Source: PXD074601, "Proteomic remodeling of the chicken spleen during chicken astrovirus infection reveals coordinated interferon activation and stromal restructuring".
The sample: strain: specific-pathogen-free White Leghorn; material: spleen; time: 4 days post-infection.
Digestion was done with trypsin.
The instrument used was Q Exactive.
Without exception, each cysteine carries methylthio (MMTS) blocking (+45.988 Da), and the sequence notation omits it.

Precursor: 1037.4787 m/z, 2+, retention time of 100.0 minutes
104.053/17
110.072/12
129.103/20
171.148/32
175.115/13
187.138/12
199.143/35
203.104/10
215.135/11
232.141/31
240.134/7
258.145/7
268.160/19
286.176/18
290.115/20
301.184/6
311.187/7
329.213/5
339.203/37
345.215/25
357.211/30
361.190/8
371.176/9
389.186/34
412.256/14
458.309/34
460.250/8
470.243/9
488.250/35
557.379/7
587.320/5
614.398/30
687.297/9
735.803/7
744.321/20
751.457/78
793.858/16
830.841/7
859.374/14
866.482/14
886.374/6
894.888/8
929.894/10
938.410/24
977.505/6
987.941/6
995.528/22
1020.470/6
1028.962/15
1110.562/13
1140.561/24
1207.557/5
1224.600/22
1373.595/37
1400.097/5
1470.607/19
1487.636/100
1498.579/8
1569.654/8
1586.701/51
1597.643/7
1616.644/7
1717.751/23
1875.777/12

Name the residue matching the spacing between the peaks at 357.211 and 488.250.
The interval measures 131.039 and matches methionine (M), residue mass 131.040.

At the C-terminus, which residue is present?
R, that is, arginine.

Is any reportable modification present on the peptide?
No, none.

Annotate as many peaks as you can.
imm M: 104.05
imm H: 110.07
a2: 171.15
b2: 199.14
y2: 232.14
VSA-18 internal: 240.13
VSA internal: 258.15
b3: 286.18
SAM internal: 290.12
b4-18: 339.20
b4: 357.21
VSAM internal: 389.19
y4: 458.31
b5-18: 470.24
b5: 488.25
y5: 557.38
b6: 587.32
y6: 614.40
y12^2+: 687.30
y13-17^2+: 735.80
y13^2+: 744.32
y7: 751.46
y14^2+: 793.86
y15^2+: 859.37
y8: 866.48
y16-17^2+: 886.37
y16^2+: 894.89
y17-17^2+: 929.89
y17^2+: 938.41
y9-18: 977.51
y18^2+: 987.94
y9: 995.53
prec-17^2+: 1028.96
y10: 1110.56
y11-17: 1207.56
y11: 1224.60
y12: 1373.60
y13-17: 1470.61
y13: 1487.64
y14-17: 1569.65
y14: 1586.70
b15: 1616.64
y15: 1717.75

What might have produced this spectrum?
VVSAMVNCNDEDHGVLLGR [99%]

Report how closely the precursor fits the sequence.
m/z calculated: 1037.4794. Resulting error: -0.6 ppm.

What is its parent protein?
Protein-glutamine gamma-glutamyltransferase 2 (TGM2, Q01841), residues 223 to 241 (shared; other genes: 1).